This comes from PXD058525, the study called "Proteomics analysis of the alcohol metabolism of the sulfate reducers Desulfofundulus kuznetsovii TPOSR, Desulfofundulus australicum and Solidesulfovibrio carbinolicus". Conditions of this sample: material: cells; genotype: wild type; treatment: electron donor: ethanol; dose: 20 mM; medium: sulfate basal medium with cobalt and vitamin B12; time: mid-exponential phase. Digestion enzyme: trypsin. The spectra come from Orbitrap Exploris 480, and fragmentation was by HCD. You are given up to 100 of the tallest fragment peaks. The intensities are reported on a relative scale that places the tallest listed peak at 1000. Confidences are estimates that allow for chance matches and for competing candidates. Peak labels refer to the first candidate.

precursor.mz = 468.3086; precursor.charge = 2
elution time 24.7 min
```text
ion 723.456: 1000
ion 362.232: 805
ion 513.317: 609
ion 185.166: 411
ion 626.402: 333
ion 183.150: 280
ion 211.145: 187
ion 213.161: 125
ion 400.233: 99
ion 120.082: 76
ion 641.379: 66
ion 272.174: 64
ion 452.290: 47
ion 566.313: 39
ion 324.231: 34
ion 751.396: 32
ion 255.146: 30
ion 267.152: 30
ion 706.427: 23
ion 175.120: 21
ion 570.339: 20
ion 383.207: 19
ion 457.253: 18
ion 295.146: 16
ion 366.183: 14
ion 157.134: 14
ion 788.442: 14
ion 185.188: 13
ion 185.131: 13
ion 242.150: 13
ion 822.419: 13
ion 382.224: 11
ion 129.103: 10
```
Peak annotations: 175.120 = y1 +R, 272.174 = y2 +P, 400.233 = y3 +Q, 513.317 = y4 +L, 626.402 = y5 +L, 723.456 = y6 +P, 362.232 = y6 2+, 213.161 = b2 +IV, 255.146 = y2-NH3, 382.224 = y3-H2O, 383.207 = y3-NH3, 706.427 = y6-NH3, 185.166 = a2, 183.150 = internal PL-CO, 211.145 = internal PL, 242.150 = internal LQ, 324.231 = internal PLL, 452.290 = internal PLLQ
Best candidate: IVPLLQPR
How sure: 99%
Explained intensity: 91%; Backbone bonds with an ion: 6 of 7; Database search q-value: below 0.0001